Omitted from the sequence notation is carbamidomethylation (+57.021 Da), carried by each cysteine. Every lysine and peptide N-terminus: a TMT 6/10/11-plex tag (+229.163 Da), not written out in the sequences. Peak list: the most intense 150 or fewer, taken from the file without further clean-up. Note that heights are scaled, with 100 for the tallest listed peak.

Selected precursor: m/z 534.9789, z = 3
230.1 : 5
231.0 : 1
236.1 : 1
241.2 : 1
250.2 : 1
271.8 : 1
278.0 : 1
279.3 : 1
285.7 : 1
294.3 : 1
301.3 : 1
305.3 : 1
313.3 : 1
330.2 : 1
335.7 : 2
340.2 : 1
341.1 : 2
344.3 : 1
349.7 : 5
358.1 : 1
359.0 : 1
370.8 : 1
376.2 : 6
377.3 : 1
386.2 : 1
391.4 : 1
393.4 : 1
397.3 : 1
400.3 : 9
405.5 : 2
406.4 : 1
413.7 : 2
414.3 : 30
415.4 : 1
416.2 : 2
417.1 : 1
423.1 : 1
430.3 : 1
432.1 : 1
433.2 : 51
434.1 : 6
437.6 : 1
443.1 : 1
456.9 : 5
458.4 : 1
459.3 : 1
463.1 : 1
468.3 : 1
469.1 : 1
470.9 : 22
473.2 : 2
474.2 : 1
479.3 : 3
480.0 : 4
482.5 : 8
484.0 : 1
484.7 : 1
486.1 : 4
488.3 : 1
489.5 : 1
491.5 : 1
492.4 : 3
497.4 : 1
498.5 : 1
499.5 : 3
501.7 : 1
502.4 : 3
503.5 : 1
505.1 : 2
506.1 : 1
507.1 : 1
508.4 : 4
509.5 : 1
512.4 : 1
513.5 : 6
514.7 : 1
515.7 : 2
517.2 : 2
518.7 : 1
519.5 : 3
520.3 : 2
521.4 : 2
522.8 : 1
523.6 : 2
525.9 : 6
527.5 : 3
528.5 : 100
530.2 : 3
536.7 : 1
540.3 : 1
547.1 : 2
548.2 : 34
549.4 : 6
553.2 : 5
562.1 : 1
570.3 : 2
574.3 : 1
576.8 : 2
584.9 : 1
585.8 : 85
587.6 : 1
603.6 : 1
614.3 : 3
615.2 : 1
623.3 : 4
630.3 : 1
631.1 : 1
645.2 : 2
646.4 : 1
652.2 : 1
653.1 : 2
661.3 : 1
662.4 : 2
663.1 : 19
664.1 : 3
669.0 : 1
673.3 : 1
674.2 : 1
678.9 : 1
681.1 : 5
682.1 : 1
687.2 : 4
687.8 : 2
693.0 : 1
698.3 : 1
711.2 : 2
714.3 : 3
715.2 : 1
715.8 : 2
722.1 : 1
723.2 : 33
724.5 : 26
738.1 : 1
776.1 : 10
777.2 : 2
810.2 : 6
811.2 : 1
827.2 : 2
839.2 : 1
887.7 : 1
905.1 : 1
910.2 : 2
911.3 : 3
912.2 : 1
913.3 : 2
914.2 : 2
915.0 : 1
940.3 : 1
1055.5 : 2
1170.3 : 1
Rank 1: RLAQELDDGK
ID confidence: 0.99
Chemical formula: C63[13C]8H121N17[15N]2O22
Error: +0.4 ppm
Matched intensity: 59%
Backbone bonds with an ion: 7 of 9
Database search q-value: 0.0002
Protein match: Phosphoacetylglucosamine mutase (Pgm3, Q9CYR6)
Protein positions: 389-398
Annotated peaks:
376.2: y1+
433.2: y2+
548.2: y3+
663.1: y4+
776.1: y5+
517.2: y7++
349.7: b4++
827.2: b5+
414.3: b5++
470.9: b6++
528.5: b7++
585.8: b8++
614.3: b9++
530.2: y3-H2O+
645.2: y4-H2O+
377.3: y1+ isotope
434.1: y2+ isotope
646.4: y4-H2O+ isotope
664.1: y4+ isotope
777.2: y5+ isotope

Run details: The sample was sourced from Mus musculus. Enzyme: trypsin. How were the ions fragmented? By CID. Fragment tolerance: 0.5 m/z.